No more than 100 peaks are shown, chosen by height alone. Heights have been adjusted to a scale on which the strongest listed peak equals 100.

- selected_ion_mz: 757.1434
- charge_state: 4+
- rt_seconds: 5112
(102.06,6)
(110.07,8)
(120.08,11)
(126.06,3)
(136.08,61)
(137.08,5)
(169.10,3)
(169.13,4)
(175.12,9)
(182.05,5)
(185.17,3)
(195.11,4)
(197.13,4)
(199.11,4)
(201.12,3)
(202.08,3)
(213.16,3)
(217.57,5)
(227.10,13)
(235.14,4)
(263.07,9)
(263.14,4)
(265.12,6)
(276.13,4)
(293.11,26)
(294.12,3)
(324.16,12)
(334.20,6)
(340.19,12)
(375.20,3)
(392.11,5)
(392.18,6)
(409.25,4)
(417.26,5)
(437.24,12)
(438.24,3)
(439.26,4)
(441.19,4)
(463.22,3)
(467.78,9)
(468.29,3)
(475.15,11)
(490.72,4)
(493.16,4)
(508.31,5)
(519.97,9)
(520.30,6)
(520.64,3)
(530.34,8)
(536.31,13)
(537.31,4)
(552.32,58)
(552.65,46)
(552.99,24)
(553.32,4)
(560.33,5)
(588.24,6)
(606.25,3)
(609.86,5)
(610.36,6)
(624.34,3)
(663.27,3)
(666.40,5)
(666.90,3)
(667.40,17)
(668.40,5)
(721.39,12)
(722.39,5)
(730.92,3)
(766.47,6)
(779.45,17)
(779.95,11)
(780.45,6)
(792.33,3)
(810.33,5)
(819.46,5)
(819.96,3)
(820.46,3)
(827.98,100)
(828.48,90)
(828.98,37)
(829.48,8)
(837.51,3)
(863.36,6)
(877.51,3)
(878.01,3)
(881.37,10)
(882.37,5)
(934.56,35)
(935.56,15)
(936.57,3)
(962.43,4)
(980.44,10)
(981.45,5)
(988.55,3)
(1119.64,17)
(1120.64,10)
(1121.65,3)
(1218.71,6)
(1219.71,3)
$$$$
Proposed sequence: DM[+15.9949]ETIGFAVYEVPPELVGQPAVHLK[+114.0429]R (0.99)
Mods: oxidation on M2 and a diglycine remnant of ubiquitin on K25 | Calculated mass: 3024.5379 Da | Intensity explained: 95% | Backbone bonds with an ion: 22 of 25 | Source protein: Calpain-1 catalytic subunit (CAPN1, P07384) | Organism: Homo sapiens | Observed mass: 3024.544 Da | Residues whose order the peaks leave open: D1-M2, Y10-E11, G18-Q19
Peak identities:
mz,ion
102.06,immonium E
110.07,immonium H
120.08,immonium F
136.08,immonium Y
137.08,immonium Y 13C
169.10,internal PA
169.13,internal VP-28
175.12,y1
185.17,internal LV-28
195.11,internal PP
197.13,internal VP
199.11,internal PE-28
213.16,internal LV
227.10,internal PE
235.14,internal VY-28
263.07,b2
263.14,internal VY
265.12,internal YE-28
276.13,internal GFA
293.11,internal YE
294.12,internal YE 13C
324.16,internal PPE
334.20,y4^2+
340.19,internal PEL
375.20,internal GFAV
392.11,b3
392.18,internal VYE
417.26,y2
437.24,internal PPEL
438.24,internal PPEL 13C
439.26,internal PELV
463.22,internal AVYE
467.78,y7^2+
468.29,y7^2+ 13C
475.15,b4-18
493.16,b4
519.97,y13^3+
520.30,y13^3+ 13C
520.64,y13^3+ 13C2
530.34,y3
536.31,internal PPELV
537.31,internal PPELV 13C
552.32,y14^3+
552.65,y14^3+ 13C
552.99,y14^3+ 13C2
553.32,y14^3+ 13C3
560.33,y9^2+
588.24,b5-18
606.25,b5
609.86,y10^2+
610.36,y10^2+ 13C
624.34,internal PELVGQ
663.27,b6
666.40,y11^2+
666.90,y11^2+ 13C
667.40,y4
668.40,y4 13C
730.92,y12^2+
766.47,y5
779.45,y13^2+
779.95,y13^2+ 13C
780.45,y13^2+ 13C2
792.33,b7-18
810.33,b7
819.46,y14-17^2+
819.96,y14-17^2+ 13C
820.46,y14-17^2+ 13C2
827.98,y14^2+
828.48,y14^2+ 13C
828.98,y14^2+ 13C2
829.48,y14^2+ 13C3
837.51,y6
863.36,b8-18
877.51,y15^2+
878.01,y15^2+ 13C
881.37,b8
882.37,b8 13C
934.56,y7
935.56,y7 13C
936.57,y7 13C2
962.43,b9-18
980.44,b9
981.45,b9 13C
1119.64,y9
1120.64,y9 13C
1121.65,y9 13C2
1218.71,y10
1219.71,y10 13C

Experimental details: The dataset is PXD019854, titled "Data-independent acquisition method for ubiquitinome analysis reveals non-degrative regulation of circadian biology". Biological source: Homo sapiens. Sample conditions: strain: U2OS; material: cells; treatment: MG132 (proteasome inhibitor); dose: 10 µM; time: 4 h; medium: DMEM with 10% fetal bovine serum; extract: diGly (K-ε-GG) antibody enrichment; fraction: pool P1. Proteolytic enzyme: trypsin. Mass spectrometer: Q Exactive. Fragmentation method: HCD.